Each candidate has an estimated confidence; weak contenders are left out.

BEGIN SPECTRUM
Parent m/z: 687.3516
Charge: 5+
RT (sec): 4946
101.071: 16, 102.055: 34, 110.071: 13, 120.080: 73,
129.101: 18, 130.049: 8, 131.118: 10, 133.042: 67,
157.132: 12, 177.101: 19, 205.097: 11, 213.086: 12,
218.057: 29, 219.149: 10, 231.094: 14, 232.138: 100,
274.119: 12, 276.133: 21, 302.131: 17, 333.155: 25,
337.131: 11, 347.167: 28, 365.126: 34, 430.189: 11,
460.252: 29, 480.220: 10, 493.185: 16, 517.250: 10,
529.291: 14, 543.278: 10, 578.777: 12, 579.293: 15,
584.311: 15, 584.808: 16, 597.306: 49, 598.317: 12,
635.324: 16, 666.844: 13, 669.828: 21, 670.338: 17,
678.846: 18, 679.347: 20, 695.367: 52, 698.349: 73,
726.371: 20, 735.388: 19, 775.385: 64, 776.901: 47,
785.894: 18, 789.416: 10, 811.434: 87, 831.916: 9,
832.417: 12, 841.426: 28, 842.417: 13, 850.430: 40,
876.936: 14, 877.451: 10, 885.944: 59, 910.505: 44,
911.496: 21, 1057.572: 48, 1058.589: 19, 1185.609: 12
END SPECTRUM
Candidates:
#1 KGEDLFVEHTLSLTEALC[Carbamidomethyl]GFQFVLTHLDGR | 99%
Mods: carbamidomethylation on C18
Bond coverage: 22 of 29
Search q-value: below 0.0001
Neutral mass: 3431.722 Da
Peaks accounted for: y2 = 232.138; y7 = 811.434; y6 = 698.349; imm(F) = 120.080; imm(C(cam)) = 133.042; y13^2+ = 775.385; b16^2+ = 885.944; y12^2+ = 695.367; y5 = 597.306; y9 = 1057.572; b14-H2O^2+ = 776.901; y8 = 910.505; b15^2+ = 850.430; internal C[Carbamidomethyl]GF = 365.126; imm(E) = 102.055; y4 = 460.252; internal C[Carbamidomethyl]G = 218.057; b15-H2O^2+ = 841.426; y3 = 347.167; internal GFQ = 333.155; internal FQ = 276.133; b12-H2O^2+ = 669.828; b12^2+ 13C = 679.347; b13-H2O^2+ = 726.371; internal GF-CO = 177.101; b13^2+ = 735.388; b12^2+ = 678.846; b14^2+ = 785.894; b12-NH3^2+ = 670.338; internal TEA = 302.131; y10-NH3^2+ = 584.808; imm(Q) = 101.071; internal C[Carbamidomethyl]GFQ = 493.185; b11^2+ = 635.324; y10-H2O^2+ = 584.311; y5-H2O = 579.293; b16-H2O^2+ = 876.936; y9^2+ = 529.291; y11^2+ = 666.844; imm(H) = 110.071; y10 = 1185.609; y14^2+ 13C = 832.417; internal LC[Carbamidomethyl] = 274.119; b10^2+ = 578.777; internal GF = 205.097; b4 = 430.189; b5 = 543.278; y13^3+ = 517.250; b16-NH3^2+ = 877.451; internal GFQF = 480.220; b7 = 789.416; y14^2+ = 831.916

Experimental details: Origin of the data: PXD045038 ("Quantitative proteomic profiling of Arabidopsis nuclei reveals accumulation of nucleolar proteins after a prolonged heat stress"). Organism of origin: Arabidopsis thaliana. The sample: strain: Col-0; material: seedling nuclei; time: 15-day-old seedlings; medium: MS medium with 1% sucrose; extract: nuclear protein extract. Proteolytic enzyme: trypsin. Data were collected on Q Exactive Plus.